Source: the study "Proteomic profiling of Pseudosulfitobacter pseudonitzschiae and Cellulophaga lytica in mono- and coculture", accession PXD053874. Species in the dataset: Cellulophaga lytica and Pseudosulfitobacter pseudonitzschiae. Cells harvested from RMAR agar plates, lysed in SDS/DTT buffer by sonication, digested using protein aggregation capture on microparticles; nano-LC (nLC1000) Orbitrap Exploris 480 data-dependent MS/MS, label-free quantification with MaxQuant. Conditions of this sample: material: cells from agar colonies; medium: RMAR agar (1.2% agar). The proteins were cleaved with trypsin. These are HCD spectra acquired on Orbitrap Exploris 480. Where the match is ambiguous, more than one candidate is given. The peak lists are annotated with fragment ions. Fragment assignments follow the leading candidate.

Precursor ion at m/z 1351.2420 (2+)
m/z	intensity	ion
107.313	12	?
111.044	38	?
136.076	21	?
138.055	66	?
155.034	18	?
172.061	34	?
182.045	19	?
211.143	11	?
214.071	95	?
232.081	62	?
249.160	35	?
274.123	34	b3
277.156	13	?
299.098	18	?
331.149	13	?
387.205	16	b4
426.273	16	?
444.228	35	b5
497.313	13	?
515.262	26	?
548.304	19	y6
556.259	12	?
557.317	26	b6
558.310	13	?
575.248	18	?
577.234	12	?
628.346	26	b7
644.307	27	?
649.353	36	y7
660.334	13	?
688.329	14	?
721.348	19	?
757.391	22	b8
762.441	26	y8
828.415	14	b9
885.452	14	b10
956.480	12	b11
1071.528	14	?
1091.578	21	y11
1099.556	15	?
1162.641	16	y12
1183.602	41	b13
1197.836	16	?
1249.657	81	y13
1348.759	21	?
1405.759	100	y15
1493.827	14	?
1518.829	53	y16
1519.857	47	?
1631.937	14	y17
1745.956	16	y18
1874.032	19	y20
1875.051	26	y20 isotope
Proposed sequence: AMAIGLAEAGANIIGVSASLELTGSSVAK
ID confidence: 90%
PTMs: none
Calculated monoisotopic mass: 2700.4368 Da
Precursor error: +12.1 ppm
Intensity explained: 46%
Bonds covered: 18 of 28
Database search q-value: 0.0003
Protein match: 2-deoxy-D-gluconate 3-dehydrogenase (Celly_0409, F0RIB8)
Protein positions: 26-54
Taxon: Cellulophaga lytica